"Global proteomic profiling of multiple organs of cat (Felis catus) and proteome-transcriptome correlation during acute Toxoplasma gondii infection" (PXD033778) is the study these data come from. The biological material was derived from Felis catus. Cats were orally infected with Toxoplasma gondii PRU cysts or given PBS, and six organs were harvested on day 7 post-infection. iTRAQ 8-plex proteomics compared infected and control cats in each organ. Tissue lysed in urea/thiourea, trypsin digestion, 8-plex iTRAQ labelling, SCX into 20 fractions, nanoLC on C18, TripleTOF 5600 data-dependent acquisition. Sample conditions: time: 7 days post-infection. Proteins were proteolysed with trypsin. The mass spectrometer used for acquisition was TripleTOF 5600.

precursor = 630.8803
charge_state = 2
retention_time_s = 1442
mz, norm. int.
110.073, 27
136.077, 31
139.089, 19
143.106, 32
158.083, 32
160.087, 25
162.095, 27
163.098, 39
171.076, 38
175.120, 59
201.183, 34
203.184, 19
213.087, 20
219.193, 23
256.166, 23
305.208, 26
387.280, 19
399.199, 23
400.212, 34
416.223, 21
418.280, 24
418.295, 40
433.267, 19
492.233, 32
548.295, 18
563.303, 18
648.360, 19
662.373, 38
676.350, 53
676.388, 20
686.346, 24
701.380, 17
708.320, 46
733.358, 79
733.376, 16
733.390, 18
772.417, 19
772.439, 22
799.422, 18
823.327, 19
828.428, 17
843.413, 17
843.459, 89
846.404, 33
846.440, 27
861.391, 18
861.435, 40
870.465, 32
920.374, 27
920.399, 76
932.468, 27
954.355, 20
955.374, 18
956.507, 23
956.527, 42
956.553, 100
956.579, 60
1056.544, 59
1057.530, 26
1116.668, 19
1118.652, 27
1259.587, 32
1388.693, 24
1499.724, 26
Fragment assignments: 175.12 [y(1)], 701.38 [y(6)], 772.44 [y(7)], 843.46 [y(8)], 418.30 [b(1)], 305.21 [whole tag]
Likeliest peptide: [+304.2054]-IAAQGELVR - strong
Modified residues: an iTRAQ 8-plex tag on the N-terminus
Formula: C48[13C]7H97N16[15N]O16
Precursor error: -3.5 ppm
Explained intensity: 13%
Cleavages seen: 4 of 8
Measured neutral mass: 1259.746 Da